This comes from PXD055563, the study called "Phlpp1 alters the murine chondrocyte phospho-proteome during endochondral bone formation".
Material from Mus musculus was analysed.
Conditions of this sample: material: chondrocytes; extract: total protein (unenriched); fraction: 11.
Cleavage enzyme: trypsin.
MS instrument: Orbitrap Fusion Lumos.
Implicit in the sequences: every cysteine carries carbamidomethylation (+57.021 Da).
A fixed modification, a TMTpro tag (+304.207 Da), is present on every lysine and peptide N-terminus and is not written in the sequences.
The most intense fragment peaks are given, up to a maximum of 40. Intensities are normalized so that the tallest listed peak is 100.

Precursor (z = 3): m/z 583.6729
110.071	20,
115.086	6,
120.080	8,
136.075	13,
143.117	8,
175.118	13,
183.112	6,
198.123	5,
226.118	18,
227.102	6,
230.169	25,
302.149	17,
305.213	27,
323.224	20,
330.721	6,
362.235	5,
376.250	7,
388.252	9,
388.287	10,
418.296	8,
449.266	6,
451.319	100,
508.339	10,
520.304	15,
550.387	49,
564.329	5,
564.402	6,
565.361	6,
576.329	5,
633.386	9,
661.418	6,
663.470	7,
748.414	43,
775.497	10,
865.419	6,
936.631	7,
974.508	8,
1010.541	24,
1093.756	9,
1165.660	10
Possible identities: {"GSALDPEPQVK": "almost certain"}
Formula: C65[13C]14H131N15[15N]4O24 | Precursor error: +0.2 ppm | Explained intensity: 55% | Bond coverage: 8 of 10 | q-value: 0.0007 | Precursor neutral mass: 1747.997 Da
Matched peaks: 198.123 PQ-28 internal; 226.118 PQ internal; 227.102 PE internal; 305.213 whole tag; 362.235 b1; 388.252 y4^2; 449.266 b2; 451.319 y1; 520.304 b3; 550.387 y2; 633.386 b4; 661.418 y3-17; 748.414 b5; 775.497 y4; 974.508 b7